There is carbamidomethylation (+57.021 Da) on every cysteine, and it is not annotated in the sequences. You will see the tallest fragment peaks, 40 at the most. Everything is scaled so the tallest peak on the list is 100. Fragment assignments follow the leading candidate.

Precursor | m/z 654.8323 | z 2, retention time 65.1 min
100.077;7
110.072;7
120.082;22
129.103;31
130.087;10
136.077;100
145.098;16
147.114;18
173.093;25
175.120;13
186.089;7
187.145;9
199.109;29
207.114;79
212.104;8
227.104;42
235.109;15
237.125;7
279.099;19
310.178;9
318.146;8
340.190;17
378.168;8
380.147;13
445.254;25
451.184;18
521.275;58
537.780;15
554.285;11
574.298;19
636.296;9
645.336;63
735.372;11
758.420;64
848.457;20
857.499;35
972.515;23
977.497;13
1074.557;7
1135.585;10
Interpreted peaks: 147.114 y1, 310.178 y2, 521.275 y4, 735.372 y6, 848.457 y7, 977.497 y8, 1074.557 y9, 537.780 y9++, 235.109 b2, 129.103 y1-H2O, 130.087 y1-NH3, 207.114 a2, 199.109 internal PE-CO, 212.104 internal PN, 227.104 internal PE, 340.190 internal PEL, 554.285 internal PELVD, 136.077 imm(Y)
Candidate: YAPELVDPNYK
P(correct): 0.99
Modifications: none
Monoisotopic mass: 1307.6398 Da
Intensity explained: 54%
Bond coverage: 7 of 10
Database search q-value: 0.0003
Protein: Dao1p (DAO1, A0A1D8PD33)
Organism: Candida albicans
Observed mass: 1307.650 Da
Probable second peptide in the scan: ATYDVIAEGNVR/2 at m/z 654.34, with 173.093 b2, 175.120 y1, 445.254 y4, 451.184 b4, 574.298 y5, 645.336 y6, 758.420 y7, 972.515 y9, 1135.585 y10

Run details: This sample is of Candida albicans origin. Conditions of this sample: material: isolated mitochondria; extract: FASP trypsin digest. Digested with trypsin. The fragmentation method was HCD, and the measurements were made on LTQ Orbitrap Elite.